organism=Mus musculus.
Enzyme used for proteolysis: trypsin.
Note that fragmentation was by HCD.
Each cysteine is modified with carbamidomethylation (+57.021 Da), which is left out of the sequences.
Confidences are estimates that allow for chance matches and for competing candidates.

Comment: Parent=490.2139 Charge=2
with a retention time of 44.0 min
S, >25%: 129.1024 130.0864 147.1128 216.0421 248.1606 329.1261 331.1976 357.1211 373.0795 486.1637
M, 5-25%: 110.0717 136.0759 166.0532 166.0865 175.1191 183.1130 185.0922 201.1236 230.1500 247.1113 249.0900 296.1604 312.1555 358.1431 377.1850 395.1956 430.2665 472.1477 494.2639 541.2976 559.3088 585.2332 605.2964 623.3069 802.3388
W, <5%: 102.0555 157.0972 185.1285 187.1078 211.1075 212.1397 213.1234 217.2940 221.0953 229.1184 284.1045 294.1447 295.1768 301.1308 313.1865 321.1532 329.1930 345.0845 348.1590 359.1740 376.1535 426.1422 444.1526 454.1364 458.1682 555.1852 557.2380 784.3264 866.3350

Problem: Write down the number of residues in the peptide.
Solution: Number of residues: 7.

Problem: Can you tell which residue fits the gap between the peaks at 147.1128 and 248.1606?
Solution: The step is 101.0478; threonine (T) has residue mass 101.0477 and matches it.

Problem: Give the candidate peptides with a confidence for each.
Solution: LY[+79.9663]EVM[+15.9949]TK
Reliability: 99%
Next best: none in contention

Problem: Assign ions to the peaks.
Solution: 216.0421 Imm-Y(ph), 129.1024 y1-H2O, 331.1976 y3-CH4SO, 357.1211 b2, 486.1637 b3, 248.1606 y2, 130.0864 y1-NH3, 329.1261 a2, 147.1128 y1, 395.1956 y3, 802.3388 y6-CH4SO, 430.2665 y4-CH4SO, 230.1500 y2-H2O, 559.3088 y5-CH4SO, 472.1477 int. Y[+79.9663]EV, 358.1431 int. EVM[+15.9949]-H2O, 494.2639 y4, 623.3069 y5, 312.1555 y5++, 136.0759 Imm-Y, 585.2332 b4, 377.1850 y3-H2O, 605.2964 y5-H2O, 866.3350 y6, 557.2380 a4, 102.0555 Imm-E, 376.1535 int. EVM[+15.9949], 454.1364 int. Y[+79.9663]EV-H2O, 458.1682 a3, 348.1590 int. VM[+15.9949]T

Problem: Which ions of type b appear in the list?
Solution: b2, b3 and b4.

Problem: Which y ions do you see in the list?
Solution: y1, y2, y3, y4, y5 and y6.

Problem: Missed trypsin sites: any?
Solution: No site was missed.